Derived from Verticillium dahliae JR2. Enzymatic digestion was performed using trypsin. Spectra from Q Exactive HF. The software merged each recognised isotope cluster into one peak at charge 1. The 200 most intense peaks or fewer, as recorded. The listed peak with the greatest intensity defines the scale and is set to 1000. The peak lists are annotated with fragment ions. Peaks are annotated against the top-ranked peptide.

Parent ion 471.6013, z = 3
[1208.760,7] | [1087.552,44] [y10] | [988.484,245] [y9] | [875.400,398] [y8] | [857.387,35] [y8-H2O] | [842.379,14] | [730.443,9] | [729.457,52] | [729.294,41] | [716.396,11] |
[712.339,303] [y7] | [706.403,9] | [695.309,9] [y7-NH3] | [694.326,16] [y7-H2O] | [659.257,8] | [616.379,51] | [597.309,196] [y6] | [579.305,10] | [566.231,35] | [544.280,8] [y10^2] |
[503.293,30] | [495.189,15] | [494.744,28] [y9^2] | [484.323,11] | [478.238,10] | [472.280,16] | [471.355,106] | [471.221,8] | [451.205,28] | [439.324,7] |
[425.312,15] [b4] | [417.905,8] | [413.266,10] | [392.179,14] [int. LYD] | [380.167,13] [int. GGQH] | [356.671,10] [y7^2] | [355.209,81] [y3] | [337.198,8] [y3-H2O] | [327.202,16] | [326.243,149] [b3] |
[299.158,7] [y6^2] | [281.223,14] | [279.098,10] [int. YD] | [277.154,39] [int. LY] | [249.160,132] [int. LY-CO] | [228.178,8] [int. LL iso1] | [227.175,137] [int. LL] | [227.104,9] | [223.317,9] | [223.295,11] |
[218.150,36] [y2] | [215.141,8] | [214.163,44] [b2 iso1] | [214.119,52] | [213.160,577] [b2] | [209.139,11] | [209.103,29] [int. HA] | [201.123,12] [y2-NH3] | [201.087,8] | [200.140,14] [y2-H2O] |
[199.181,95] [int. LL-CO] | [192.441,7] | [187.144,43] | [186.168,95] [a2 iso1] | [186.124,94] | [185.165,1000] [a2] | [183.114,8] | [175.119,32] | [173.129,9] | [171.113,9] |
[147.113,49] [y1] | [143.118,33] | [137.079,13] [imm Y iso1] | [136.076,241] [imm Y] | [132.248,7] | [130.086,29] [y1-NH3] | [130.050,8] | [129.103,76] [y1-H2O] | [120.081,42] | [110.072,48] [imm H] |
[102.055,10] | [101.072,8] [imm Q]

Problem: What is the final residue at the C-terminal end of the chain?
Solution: Lysine (K)

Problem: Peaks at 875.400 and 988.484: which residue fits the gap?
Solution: The interval measures 113.084 and matches leucine or isoleucine (L/I), residue mass 113.084.

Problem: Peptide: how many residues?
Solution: Its length is 13 residues.

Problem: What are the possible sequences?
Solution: VLLVLYDGGQHAK
Confidence in the match: 99%

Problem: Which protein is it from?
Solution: Formate dehydrogenase (BJF96_g1329, A0AA44WQ41), residues 4 to 16; the same sequence is also encoded elsewhere (other genes: 1).

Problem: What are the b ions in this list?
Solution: b2, b3 and b4.

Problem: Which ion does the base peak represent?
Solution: The peak at m/z 185.165 belongs to a2, i.e. the first 2 residues (VL), charge 1+, minus CO.